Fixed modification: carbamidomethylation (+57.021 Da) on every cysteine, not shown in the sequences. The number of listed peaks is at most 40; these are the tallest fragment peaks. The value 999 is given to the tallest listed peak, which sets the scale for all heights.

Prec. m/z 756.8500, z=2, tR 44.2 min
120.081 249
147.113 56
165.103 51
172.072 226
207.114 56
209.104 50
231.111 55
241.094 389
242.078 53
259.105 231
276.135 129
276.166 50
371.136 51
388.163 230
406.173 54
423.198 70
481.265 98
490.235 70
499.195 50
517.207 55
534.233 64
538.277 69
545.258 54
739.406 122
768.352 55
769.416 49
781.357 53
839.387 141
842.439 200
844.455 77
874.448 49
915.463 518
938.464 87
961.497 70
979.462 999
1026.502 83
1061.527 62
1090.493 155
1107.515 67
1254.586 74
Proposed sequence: NGSFQPTNEMM(+15.99)LK
Confidence: tentative
Not ruled out: NGSFQPTNEM(+15.99)MLK, tentative
Protein's organism: Homo sapiens; Measured neutral mass: 1511.685 Da
Peak labels for the first candidate: [(147.11, "y1 +K"), (538.28, "y4 +MM(+15.99)L"), (781.36, "y6 +NE"), (979.46, "y8 +PT"), (490.24, "y8^2"), (1107.52, "y9 +Q"), (1254.59, "y10 +F"), (172.07, "b2 +NG"), (259.11, "b3 +S"), (406.17, "b4 +F"), (534.23, "b5 +Q"), (915.46, "y8-64"), (1090.49, "y9-17"), (545.26, "y9-18^2"), (241.09, "b3-18"), (242.08, "b3-17"), (388.16, "b4-18"), (517.21, "b5-17"), (231.11, "a3"), (276.14, "internal-FQ"), (120.08, "imm(F)")]

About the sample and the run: Sampled organism(s): Homo sapiens. Proteolysis: trypsin. For these spectra the fragmentation method was HCD.